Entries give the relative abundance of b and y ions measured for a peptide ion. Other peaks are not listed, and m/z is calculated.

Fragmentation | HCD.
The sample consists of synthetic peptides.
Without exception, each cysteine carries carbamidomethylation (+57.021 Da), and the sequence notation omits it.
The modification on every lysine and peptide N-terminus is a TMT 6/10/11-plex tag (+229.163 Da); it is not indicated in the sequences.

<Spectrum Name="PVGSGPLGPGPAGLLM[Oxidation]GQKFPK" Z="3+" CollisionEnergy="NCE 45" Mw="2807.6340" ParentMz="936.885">
<mz>327.223 376.276 426.291 473.328 483.313 489.331 570.345 581.871 620.397 627.366 655.389 724.419 837.503 894.525 977.655 991.577 1048.599 1162.735 1216.689 1273.710 1386.794</mz>
<intensity>5 36 40 100 31 4 34 5 21 91 2 11 49 70 9 3 30 12 5 5 5</intensity>
<label>"b1" "y1" "b2" "y2" "b3" "y4²⁺" "b4" "y6²⁺" "y3" "b5" "y7²⁺" "b6" "b7" "b8" "y4" "b9" "b10" "y6" "b12" "b13" "b14"</label>
</Spectrum>

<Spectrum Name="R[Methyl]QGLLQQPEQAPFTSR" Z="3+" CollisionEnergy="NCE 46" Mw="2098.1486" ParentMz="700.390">
<mz>175.119 200.647 262.151 264.676 293.187 304.164 349.729 363.199 400.287 406.271 470.301 510.267 528.346 534.330 582.856 585.367 607.320 647.377 678.357 698.451 711.407 806.416 811.535 935.458 939.594 1032.511 1067.652 1160.569</mz>
<intensity>70 9 28 5 42 8 50 24 18 40 85 28 5 40 2 13 100 10 46 44 3 39 45 23 31 61 9 3</intensity>
<label>"y1" "b1²⁺" "y2" "b2²⁺" "b3²⁺" "y5²⁺" "b4²⁺" "y3" "b1" "b5²⁺" "b6²⁺" "y4" "b2" "b7²⁺" "b8²⁺" "b3" "y5" "b9²⁺" "y6" "b4" "b10²⁺" "y7" "b5" "y8" "b6" "y9" "b7" "y10"</label>
</Spectrum>

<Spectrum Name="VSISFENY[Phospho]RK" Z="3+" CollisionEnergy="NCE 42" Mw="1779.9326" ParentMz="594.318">
<mz>329.239 376.276 416.271 445.228 529.355 532.377 583.284 616.387 626.800 703.339 726.858 763.455 892.498 1006.541 1252.593</mz>
<intensity>64 100 81 25 60 7 9 92 18 13 37 47 19 10 15</intensity>
<label>"b1" "y1" "b2" "y4²⁺" "b3" "y2" "y6²⁺" "b4" "y7²⁺" "b9²⁺" "y9²⁺" "b5" "b6" "b7" "y7"</label>
</Spectrum>

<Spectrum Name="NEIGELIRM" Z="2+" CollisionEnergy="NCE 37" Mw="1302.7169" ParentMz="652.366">
<mz>150.058 306.159 344.213 419.243 473.256 532.328 577.840 586.340 661.370 718.392 772.404 831.476 885.488 960.518 998.572</mz>
<intensity>4 6 18 5 40 24 34 40 4 20 100 30 65 15 18</intensity>
<label>"y1" "y2" "b1" "y3" "b2" "y4" "b8²⁺" "b3" "y5" "y6" "b5" "y7" "b6" "y8" "b7"</label>
</Spectrum>

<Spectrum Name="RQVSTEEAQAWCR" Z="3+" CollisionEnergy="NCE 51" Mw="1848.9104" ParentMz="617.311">
<mz>175.119 193.639 257.669 307.203 335.150 350.719 386.271 401.243 465.764 514.330 521.229 530.285 565.804 592.266 629.833 700.430 720.325 791.362 801.478 930.521 1059.563</mz>
<intensity>100 32 19 6 26 10 64 7 25 7 11 15 4 13 2 2 4 4 2 4 3</intensity>
<label>"y1" "b1²⁺" "b2²⁺" "b3²⁺" "y2" "b4²⁺" "b1" "b5²⁺" "b6²⁺" "b2" "y3" "b7²⁺" "b8²⁺" "y4" "b9²⁺" "b4" "y5" "y6" "b5" "b6" "b7"</label>
</Spectrum>

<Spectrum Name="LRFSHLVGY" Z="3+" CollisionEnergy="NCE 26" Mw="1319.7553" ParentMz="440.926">
<mz>182.081 239.103 338.171 435.761 492.303 541.837 570.348 870.515</mz>
<intensity>18 21 2 93 100 42 28 6</intensity>
<label>"y1" "y2" "y3" "b5²⁺" "b6²⁺" "b7²⁺" "b8²⁺" "b5"</label>
</Spectrum>

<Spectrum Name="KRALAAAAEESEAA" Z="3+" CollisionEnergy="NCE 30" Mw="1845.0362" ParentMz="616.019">
<mz>161.092 290.135 377.167 464.329 499.847 535.366 570.885 606.403 670.924 735.446 778.962 843.483 879.002</mz>
<intensity>53 4 2 1 3 4 14 34 69 99 68 100 5</intensity>
<label>"y2" "y3" "y4" "b4²⁺" "b5²⁺" "b6²⁺" "b7²⁺" "b8²⁺" "b9²⁺" "b10²⁺" "b11²⁺" "b12²⁺" "b13²⁺"</label>
</Spectrum>

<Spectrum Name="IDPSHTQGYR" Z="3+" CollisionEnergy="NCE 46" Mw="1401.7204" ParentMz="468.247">
<mz>175.119 338.182 343.254 395.204 458.281 523.262 555.334 624.310 642.366 761.369 848.401 945.454</mz>
<intensity>29 3 27 11 100 14 9 26 14 4 4 3</intensity>
<label>"y1" "y2" "b1" "y3" "b2" "y4" "b3" "y5" "b4" "y6" "y7" "y8"</label>
</Spectrum>

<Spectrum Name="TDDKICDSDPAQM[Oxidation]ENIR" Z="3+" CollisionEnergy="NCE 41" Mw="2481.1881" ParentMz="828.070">
<mz>175.119 288.203 331.218 402.246 446.245 459.768 516.310 531.289 561.272 596.326 653.839 697.355 754.869 803.395 838.914 902.943 918.530 974.472 976.461 1306.671 1508.730</mz>
<intensity>45 11 12 23 38 19 14 16 69 9 50 8 100 8 14 5 3 5 3 3 3</intensity>
<label>"y1" "y2" "b1" "y3" "b2" "b4²⁺" "b5²⁺" "y4" "b3" "b6²⁺" "b7²⁺" "b8²⁺" "b9²⁺" "b10²⁺" "b11²⁺" "b12²⁺" "b4" "y8" "b13²⁺" "b7" "b9"</label>
</Spectrum>

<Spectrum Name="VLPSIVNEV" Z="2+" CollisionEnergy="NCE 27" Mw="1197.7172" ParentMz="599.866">
<mz>247.129 329.239 361.172 442.323 626.407 739.492 838.560 952.603</mz>
<intensity>6 6 14 17 23 100 72 20</intensity>
<label>"y2" "b1" "y3" "b2" "b4" "b5" "b6" "b7"</label>
</Spectrum>

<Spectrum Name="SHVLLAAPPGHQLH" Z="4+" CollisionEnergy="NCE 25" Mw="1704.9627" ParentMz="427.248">
<mz>156.077 227.634 267.643 269.161 277.168 317.202 333.710 344.680 347.526 390.252 393.206 397.219 425.771 428.725 454.261 461.290 464.243 520.785 534.278 553.330 577.327 591.300 666.414 688.353 785.405 856.442 921.572 927.480</mz>
<intensity>17 16 8 2 43 2 41 8 1 30 100 3 40 16 62 18 8 9 4 18 2 5 4 15 14 2 1 2</intensity>
<label>"y1" "b2²⁺" "y4²⁺" "y2" "b3²⁺" "b1" "b4²⁺" "y6²⁺" "y10³⁺" "b5²⁺" "y7²⁺" "y3" "b6²⁺" "y8²⁺" "b2" "b7²⁺" "y9²⁺" "y10²⁺" "y4" "b3" "y11²⁺" "y5" "b4" "y6" "y7" "y8" "b7" "y9"</label>
</Spectrum>

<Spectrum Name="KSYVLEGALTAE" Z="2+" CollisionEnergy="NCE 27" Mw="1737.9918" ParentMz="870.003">
<mz>148.060 219.098 320.145 433.229 561.288 587.428 589.863 618.374 653.892 674.460 690.330 710.434 760.958 796.477 803.415 837.523 936.592 1049.676 1178.719 1235.740 1306.777 1419.861 1520.909</mz>
<intensity>4 5 5 3 2 2 17 16 86 1 2 100 87 27 3 3 8 9 11 5 15 13 1</intensity>
<label>"y1" "y2" "y3" "y4" "y6" "b1" "b6²⁺" "b7²⁺" "b8²⁺" "b2" "y7" "b9²⁺" "b10²⁺" "b11²⁺" "y8" "b3" "b4" "b5" "b6" "b7" "b8" "b9" "b10"</label>
</Spectrum>

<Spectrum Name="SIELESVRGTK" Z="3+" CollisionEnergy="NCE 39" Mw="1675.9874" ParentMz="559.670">
<mz>317.202 345.727 376.276 395.261 430.286 438.777 477.323 503.298 534.345 559.329 559.840 572.332 600.843 624.361 651.367 672.413 680.904 801.456 888.488 987.556 1005.589</mz>
<intensity>22 5 20 7 14 65 9 3 49 100 30 10 1 6 2 19 8 18 8 1 2</intensity>
<label>"b1" "y4²⁺" "y1" "y5²⁺" "b2" "y6²⁺" "y2" "y7²⁺" "y3" "b3" "y8²⁺" "b8²⁺" "b9²⁺" "y9²⁺" "b10²⁺" "b4" "y10²⁺" "b5" "b6" "b7" "y7"</label>
</Spectrum>

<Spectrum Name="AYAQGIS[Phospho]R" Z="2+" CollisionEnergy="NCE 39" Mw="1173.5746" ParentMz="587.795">
<mz>175.119 301.207 464.271 535.308 663.366 720.388 833.472</mz>
<intensity>46 88 78 100 78 73 10</intensity>
<label>"y1" "b1" "b2" "b3" "b4" "b5" "b6"</label>
</Spectrum>